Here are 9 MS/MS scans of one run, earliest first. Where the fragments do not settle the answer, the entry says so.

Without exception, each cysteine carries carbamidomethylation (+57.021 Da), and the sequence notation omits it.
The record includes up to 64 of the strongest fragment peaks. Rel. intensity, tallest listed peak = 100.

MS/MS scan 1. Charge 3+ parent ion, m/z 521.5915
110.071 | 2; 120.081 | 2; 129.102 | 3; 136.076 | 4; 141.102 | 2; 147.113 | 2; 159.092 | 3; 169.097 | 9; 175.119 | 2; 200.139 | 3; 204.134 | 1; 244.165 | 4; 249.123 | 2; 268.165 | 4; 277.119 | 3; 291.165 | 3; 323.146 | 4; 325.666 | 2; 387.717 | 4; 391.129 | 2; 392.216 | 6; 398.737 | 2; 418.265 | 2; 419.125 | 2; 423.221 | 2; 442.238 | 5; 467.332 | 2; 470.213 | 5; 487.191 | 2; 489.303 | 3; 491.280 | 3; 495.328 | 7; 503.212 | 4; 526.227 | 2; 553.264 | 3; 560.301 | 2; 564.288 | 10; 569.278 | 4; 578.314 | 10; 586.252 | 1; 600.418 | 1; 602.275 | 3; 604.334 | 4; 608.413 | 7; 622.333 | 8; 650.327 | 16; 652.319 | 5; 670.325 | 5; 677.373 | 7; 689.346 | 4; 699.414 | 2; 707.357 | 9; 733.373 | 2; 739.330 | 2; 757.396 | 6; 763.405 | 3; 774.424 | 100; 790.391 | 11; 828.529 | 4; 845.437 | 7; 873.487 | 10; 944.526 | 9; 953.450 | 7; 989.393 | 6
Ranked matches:
- ANHFVTWESVTSGK (prob. 0.99)
Order not fixed by the main ion series: A1-N2
Assignments:
147.113	y1
204.134	y2
291.165	y3
392.216	y4
491.280	y5
578.314	y6
707.357	y7
689.346	y12^2
323.146	b3
470.213	b4
569.278	b5
670.325	b6
129.102	y1-H2O
560.301	y6-H2O
652.319	b6-H2O
110.071	imm H
120.081	imm F
159.092	imm W

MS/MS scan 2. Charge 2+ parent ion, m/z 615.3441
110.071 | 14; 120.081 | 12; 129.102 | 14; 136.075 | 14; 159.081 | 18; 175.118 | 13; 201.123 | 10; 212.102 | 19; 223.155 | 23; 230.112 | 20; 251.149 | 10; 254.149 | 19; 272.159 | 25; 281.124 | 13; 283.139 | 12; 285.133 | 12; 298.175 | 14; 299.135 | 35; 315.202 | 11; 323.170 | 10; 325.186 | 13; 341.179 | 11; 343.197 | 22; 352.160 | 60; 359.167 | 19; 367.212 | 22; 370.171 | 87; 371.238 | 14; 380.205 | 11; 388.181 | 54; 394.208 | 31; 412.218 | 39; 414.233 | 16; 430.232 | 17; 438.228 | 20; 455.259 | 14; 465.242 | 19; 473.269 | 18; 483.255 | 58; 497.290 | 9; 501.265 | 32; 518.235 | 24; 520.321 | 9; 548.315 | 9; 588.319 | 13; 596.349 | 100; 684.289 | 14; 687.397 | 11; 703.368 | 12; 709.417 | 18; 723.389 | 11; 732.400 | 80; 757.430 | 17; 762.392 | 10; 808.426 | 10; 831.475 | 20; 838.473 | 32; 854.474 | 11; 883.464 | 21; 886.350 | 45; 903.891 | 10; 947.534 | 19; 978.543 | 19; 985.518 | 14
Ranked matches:
- HIFVPNFVGAK as its M+1 isotope (prob. 0.40)
Assignments:
732.400	y7
831.475	y8
978.543	y9
251.149	b2
497.290	b4
129.102	y1-H2O
201.123	y2-NH3
380.205	b3-H2O
223.155	a2
110.071	imm H
120.081	imm F

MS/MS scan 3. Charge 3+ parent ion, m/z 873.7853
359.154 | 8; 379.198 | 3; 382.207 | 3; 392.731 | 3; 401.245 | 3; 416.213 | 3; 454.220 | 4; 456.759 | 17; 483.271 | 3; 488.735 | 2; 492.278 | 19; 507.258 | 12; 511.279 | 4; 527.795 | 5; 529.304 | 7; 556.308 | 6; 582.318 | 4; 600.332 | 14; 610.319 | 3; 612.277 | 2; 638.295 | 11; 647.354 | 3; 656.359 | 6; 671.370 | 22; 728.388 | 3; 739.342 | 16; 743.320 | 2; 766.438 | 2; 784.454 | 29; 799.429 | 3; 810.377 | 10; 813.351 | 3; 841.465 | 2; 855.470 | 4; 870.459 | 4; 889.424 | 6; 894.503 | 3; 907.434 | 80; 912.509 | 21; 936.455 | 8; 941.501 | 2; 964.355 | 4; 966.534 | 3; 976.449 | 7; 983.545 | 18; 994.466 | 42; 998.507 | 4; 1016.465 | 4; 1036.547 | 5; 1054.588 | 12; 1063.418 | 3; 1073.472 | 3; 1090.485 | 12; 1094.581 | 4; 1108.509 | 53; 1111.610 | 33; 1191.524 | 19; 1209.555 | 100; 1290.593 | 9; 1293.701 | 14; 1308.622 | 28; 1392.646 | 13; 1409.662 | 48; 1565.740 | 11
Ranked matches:
- ITNALSALNNVSVIDEEVLDSCLK as its M+2 isotope (prob. 0.60)
Assignments:
507.258	y4
600.332	b6
671.370	b7
784.454	b8
1111.610	b11
382.207	b4-H2O
582.318	b6-H2O
766.438	b8-H2O
1094.581	b11-NH3

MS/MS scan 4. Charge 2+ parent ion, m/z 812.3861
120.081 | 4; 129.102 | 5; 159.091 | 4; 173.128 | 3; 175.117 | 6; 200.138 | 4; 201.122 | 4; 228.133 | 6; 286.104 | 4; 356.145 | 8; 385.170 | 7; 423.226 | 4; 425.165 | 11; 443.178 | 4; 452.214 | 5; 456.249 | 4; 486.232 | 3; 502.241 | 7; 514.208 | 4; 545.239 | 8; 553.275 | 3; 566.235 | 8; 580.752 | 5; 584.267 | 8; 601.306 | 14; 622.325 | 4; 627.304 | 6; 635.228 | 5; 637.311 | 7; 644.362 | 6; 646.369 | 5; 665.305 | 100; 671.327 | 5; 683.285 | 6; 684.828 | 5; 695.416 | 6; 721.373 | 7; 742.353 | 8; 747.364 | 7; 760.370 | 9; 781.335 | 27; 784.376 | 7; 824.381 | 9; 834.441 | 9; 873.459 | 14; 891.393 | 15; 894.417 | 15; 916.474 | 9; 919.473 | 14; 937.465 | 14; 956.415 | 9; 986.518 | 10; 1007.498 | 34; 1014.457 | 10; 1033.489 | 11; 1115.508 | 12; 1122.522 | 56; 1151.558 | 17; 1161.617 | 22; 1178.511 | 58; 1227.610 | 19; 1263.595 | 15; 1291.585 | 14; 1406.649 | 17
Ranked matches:
- VTDSVDLINDEFEK (prob. 0.85)
Order not fixed by the main ion series: V1-T2, D3-V5, N9-E11, F12-K14
Assignments:
423.226	y3
781.335	y6
894.417	y7
1007.498	y8
1122.522	y9
201.122	b2
502.241	b5
129.102	y1-H2O
1291.585	y11-NH3
385.170	b4-H2O
173.128	a2
120.081	imm F

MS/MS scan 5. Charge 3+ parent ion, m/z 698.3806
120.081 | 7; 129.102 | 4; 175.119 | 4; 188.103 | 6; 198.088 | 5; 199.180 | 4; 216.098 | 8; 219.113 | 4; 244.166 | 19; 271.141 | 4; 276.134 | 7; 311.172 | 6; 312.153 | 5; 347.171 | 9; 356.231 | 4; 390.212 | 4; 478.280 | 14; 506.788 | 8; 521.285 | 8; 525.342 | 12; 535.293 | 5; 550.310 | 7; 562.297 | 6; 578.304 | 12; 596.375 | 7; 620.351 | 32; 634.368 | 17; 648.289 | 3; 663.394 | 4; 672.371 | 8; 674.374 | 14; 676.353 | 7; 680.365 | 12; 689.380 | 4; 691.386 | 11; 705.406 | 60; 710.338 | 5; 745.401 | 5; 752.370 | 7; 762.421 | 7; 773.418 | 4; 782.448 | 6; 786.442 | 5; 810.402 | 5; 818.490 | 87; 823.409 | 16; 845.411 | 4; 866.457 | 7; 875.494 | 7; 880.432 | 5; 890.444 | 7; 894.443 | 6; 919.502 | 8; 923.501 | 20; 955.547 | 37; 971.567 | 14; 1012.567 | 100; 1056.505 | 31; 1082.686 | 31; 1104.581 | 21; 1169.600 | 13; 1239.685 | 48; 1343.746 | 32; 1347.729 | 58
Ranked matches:
- NTIGAFAAPDVIHW(kyn)APALPK (prob. 0.40)
Assignments:
244.166	y2
525.342	y5
596.375	y6
786.442	y7
923.501	y8
1347.729	y12
674.374	y12^2
745.401	y14^2
216.098	b2
129.102	y1-H2O
198.088	b2-H2O
311.172	b3-H2O
312.153	b3-NH3
188.103	a2
120.081	imm F

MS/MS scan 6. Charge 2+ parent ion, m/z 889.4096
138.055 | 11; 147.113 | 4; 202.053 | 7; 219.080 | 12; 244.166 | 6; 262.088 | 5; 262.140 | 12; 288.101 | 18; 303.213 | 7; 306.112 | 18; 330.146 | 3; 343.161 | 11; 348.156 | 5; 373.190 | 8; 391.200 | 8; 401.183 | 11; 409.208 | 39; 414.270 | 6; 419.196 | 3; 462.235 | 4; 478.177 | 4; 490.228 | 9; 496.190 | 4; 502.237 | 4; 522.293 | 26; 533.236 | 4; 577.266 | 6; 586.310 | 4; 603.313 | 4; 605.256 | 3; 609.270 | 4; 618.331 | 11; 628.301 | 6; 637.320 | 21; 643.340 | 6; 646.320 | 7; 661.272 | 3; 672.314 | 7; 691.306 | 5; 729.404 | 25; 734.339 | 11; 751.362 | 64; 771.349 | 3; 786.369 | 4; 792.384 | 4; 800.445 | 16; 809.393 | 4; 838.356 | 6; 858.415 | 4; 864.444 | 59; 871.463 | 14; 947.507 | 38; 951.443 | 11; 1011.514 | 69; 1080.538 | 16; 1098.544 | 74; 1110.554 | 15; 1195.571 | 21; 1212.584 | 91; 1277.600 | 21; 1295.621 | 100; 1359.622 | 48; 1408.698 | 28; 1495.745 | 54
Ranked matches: unassigned

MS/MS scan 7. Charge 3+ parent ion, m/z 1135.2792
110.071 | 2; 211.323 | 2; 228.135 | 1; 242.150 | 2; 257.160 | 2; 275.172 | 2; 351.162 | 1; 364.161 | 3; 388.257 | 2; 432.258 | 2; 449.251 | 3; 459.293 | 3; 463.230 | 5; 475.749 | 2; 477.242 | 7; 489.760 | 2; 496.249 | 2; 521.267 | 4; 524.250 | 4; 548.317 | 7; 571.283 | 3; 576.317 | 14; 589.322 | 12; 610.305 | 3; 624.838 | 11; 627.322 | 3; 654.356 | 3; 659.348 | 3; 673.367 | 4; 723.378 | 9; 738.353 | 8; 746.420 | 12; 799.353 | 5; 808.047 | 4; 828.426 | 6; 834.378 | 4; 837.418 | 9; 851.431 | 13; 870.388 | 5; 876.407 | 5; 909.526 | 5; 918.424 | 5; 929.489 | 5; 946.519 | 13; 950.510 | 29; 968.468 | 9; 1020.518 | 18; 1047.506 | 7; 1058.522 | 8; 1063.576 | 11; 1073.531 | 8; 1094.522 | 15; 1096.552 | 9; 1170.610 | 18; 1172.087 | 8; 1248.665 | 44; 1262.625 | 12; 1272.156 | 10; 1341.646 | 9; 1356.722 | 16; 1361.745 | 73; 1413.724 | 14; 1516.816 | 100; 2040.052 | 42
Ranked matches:
- IPEHVFQVINALPTSTHPMTQLSIGVMALQK as its M+3 isotope (prob. 0.99)
Order not fixed by the main ion series: I1-H4, P13-H17, P18-I24, V26-M27, Q30-K31
Assignments:
275.172	y2
388.257	y3
459.293	y4
746.420	y7
1516.816	y14
2040.052	y19
1020.518	y19^2
477.242	b4
576.317	b5
723.378	b6
851.431	b7
950.510	b8
475.749	b8^2
1063.576	b9
589.322	b10^2
1248.665	b11
624.838	b11^2
1361.745	b12
1356.722	b25^2
257.160	y2-H2O
449.251	a4
548.317	a5
228.135	QV internal
242.150	QL internal
364.161	PEH internal
463.230	PEHV internal
738.353	PEHVFQ internal
110.071	imm H

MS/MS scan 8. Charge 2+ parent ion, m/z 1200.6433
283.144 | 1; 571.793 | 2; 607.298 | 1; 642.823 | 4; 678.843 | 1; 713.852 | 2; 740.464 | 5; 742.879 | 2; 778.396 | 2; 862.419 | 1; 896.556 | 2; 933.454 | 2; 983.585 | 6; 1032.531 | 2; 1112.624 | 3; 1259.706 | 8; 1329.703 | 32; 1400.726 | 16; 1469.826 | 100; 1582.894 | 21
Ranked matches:
- FYFGDSVLPLFESGVPLLLER as its M+2 isotope (prob. 0.90)
Order not fixed by the main ion series: F1-V7, P9-L10, G14-V15, P16-R21
Assignments:
740.464	y6
896.556	y8
983.585	y9
1112.624	y10
1259.706	y11
1469.826	y13
1582.894	y14
283.144	a2

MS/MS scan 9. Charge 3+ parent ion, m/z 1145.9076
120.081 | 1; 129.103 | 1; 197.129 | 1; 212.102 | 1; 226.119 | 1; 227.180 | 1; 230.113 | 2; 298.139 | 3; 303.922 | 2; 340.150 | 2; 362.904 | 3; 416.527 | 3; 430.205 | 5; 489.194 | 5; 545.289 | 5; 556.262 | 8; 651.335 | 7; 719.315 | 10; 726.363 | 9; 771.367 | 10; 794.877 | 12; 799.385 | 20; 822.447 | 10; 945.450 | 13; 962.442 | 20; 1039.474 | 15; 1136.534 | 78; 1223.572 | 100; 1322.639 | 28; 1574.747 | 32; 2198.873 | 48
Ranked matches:
- AFQTFGFYPESIEAVIGAALVSPAEYSAEELK as its M+1 isotope (prob. 0.60)
Assignments:
1039.474	y9
1136.534	y10
1223.572	y11
1322.639	y12
799.385	b7
962.442	b8
129.103	y1-H2O
430.205	b4-H2O
212.102	QT-H2O internal
230.113	QT internal
298.139	PAE internal
556.262	PESIE internal
120.081	imm F

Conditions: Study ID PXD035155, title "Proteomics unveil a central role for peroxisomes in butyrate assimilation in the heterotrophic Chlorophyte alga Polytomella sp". The sample is from Polytomella sp. SAG 198.80. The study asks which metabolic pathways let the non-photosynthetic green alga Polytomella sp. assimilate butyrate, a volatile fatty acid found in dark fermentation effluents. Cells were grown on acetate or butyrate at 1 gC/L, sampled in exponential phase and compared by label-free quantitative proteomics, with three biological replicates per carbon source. Sample conditions: strain: SAG 198.80; material: cells; medium: HBP medium with butyrate (1 gC/L); time: exponential growth phase. The proteins were cleaved with trypsin. Spectra from Q Exactive HF.